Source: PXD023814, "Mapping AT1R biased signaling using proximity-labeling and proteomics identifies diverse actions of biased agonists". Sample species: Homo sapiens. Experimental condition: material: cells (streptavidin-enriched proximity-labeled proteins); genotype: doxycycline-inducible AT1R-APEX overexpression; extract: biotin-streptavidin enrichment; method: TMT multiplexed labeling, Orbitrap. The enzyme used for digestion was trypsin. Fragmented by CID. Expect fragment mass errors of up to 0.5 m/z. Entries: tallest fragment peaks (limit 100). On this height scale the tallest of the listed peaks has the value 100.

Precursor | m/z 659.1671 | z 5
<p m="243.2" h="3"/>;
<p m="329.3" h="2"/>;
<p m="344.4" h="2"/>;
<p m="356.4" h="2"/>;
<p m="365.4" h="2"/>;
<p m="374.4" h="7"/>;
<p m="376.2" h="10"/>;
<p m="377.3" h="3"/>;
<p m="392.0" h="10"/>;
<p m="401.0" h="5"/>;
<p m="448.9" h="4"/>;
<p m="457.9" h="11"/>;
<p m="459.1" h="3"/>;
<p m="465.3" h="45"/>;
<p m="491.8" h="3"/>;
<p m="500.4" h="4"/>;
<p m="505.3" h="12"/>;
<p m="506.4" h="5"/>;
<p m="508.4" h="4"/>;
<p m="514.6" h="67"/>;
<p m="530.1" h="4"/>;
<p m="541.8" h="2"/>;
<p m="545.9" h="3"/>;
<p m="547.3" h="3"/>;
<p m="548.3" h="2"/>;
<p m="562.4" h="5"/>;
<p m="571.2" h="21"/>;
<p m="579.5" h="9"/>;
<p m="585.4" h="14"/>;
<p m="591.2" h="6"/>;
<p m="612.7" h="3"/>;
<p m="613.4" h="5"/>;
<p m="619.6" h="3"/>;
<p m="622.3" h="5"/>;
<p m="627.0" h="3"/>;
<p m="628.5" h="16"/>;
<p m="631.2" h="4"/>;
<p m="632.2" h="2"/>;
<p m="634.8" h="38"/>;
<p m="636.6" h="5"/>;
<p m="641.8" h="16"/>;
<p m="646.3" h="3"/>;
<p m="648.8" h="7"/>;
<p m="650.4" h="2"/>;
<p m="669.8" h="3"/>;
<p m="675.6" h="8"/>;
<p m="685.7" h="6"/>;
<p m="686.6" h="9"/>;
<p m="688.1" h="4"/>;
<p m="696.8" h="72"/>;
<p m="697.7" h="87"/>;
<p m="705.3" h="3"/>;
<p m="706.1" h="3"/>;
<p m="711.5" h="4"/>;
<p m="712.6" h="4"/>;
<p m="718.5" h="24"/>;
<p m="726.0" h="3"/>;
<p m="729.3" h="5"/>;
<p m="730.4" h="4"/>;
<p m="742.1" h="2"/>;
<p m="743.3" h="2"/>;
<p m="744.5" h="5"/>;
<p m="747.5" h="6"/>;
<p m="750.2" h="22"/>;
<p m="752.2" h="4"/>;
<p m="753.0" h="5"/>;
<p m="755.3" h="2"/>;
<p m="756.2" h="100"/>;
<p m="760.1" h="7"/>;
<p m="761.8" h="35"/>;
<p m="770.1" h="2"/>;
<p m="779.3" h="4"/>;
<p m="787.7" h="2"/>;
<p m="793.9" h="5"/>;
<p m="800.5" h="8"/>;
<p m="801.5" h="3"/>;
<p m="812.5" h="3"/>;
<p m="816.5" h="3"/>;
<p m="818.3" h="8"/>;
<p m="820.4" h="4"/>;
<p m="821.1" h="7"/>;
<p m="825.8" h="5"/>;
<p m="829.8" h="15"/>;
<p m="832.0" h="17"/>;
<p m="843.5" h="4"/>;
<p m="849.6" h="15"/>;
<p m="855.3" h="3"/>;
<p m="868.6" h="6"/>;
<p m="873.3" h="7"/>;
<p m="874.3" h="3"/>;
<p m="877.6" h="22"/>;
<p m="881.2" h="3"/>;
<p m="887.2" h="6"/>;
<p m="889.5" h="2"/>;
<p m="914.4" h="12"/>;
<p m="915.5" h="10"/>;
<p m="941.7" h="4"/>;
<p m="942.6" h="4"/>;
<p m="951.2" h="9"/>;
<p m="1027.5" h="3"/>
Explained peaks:
ion	m/z
y1 +K(tmt)	376.2
y2 +E	505.3
y4 +LE	747.5
y11^2+	696.8
y12^2+ +E	761.8
y14^3+ +TL	579.5
y16^3+ +GE	641.8
y19^3+ +LET	756.2
b1 +(tmt)-V	329.3
b4 +LGE	628.5
b6 +TA	800.5
b7 +N	914.4
b7^2+	457.9
b8^2+ +I	514.6
b14^2+	829.8
y1 iso1	377.3
y2 iso1	506.4
b6 iso1	801.5
Ranked matches:
1. (tmt)-VLGETANILETGETLEPAGAHLVLEEK(tmt), almost certain
Molecular formula: C140[13C]8H245N33[15N]2O48; Calculated mass: 3290.8015 Da; Intensity explained: 39%; Cleavages seen: 13 of 26; Taxon: Homo sapiens; Precursor neutral mass: 3290.799 Da